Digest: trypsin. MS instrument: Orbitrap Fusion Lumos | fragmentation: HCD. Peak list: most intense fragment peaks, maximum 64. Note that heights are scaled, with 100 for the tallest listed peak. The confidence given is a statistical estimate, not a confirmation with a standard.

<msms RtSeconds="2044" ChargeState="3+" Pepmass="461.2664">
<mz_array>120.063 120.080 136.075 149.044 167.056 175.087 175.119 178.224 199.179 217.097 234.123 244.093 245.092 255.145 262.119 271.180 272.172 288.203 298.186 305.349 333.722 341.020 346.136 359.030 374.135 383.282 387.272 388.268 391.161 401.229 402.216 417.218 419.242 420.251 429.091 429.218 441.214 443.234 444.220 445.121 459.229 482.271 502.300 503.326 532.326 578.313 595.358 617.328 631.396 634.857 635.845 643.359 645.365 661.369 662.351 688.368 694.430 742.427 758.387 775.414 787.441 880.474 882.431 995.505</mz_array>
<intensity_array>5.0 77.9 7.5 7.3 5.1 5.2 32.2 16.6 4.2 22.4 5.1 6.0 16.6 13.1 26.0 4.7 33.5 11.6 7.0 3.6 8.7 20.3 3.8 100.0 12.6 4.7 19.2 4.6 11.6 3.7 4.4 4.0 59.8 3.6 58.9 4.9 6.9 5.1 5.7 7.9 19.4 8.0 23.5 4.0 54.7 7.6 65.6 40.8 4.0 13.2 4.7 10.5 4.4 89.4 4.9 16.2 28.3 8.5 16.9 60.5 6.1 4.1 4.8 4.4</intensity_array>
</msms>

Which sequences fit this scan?
LLRPDVADDVLR
Reliability: 0.99

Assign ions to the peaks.
595.358 [b5], 617.328 [y5], 175.119 [y1], 694.430 [b6], 502.300 [y4], 387.272 [y3], 688.368 [y6], 634.857 [y11²⁺], 288.203 [y2], 482.271 [int LRPD], 578.313 [y10²⁺], 298.186 [b5²⁺], 787.441 [y7], 271.180 [y2-NH3], 383.282 [b3], 995.505 [b9], 199.179 [a2]

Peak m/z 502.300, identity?
m/z 502.300 = y4; the last 4 residues (DVLR), charge 1+.

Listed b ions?
b3, b5, b6 and b9.